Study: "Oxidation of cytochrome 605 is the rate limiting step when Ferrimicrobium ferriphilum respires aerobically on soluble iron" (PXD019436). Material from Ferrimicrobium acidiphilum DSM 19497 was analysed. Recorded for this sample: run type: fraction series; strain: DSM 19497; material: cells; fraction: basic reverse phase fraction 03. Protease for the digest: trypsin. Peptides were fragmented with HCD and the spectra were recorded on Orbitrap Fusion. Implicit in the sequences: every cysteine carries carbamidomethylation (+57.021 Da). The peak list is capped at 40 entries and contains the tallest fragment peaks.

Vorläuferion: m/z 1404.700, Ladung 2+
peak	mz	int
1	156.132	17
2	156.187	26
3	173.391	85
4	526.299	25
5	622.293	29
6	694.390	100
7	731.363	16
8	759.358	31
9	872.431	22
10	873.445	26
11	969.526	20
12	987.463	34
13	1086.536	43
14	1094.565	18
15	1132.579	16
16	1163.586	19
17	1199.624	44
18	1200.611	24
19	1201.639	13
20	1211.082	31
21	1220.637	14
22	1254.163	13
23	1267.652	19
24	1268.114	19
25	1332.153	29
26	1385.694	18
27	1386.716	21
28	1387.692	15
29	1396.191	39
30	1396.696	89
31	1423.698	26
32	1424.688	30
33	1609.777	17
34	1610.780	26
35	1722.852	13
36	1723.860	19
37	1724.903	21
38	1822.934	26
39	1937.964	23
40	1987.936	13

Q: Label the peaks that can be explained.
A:
694.390,y6
1396.696,prec-17(2+) 13C
1199.624,b11
1086.536,b10
1396.191,prec-17(2+)
987.463,b9
759.358,b7
1211.082,y19-17(2+)
622.293,b6
1610.780,y12 13C
1423.698,y11
526.299,y4
872.431,b8
969.526,y8
1723.860,y13 13C
1385.694,b12
1609.777,y12
731.363,a7
1132.579,y9
1722.852,y13

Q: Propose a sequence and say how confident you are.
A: AAEVNHHLDVLWYQYFQPAHLEK (secure)

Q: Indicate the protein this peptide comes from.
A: Superoxide dismutase [Ni] (sodN, A0A0D8FWJ3), residues 135 to 157.

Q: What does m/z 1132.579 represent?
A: Ion: y9. m/z: 1132.579. Corresponds to the last 9 residues (YFQPAHLEK), charge 1+.